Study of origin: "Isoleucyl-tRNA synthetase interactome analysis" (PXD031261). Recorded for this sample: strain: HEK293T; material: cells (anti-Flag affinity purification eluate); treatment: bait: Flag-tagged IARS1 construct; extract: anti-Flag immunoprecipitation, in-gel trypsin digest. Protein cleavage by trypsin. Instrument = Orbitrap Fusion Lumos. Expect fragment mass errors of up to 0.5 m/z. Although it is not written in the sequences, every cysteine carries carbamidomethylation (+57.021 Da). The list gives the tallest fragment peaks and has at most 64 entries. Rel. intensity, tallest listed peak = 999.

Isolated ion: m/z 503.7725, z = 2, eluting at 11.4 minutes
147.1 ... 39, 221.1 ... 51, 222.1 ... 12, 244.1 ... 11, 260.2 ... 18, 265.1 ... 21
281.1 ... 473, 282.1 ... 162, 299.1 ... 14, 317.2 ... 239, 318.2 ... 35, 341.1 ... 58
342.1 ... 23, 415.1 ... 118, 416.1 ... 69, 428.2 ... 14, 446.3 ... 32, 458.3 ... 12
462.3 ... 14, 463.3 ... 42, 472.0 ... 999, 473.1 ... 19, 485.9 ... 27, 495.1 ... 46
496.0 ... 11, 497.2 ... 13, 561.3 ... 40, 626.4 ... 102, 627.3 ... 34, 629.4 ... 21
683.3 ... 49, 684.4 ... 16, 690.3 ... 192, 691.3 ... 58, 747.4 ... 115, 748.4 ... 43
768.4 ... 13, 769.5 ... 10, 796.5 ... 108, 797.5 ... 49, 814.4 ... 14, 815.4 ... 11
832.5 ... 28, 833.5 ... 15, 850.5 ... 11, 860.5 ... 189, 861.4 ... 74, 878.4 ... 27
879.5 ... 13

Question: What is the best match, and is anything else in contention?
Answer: RGM[Oxidation]TVEGLK
Confidence: 99%

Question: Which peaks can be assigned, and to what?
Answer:
y1	147.1
y2	260.2
y3	317.2
y4	446.3
b4	462.3
b5	561.3
b5(2+)	281.1
b6	690.3
b7	747.4
b8	860.5
y6-NH3	629.4
b6 isotope	691.3
b7 isotope	748.4
b8 isotope	861.4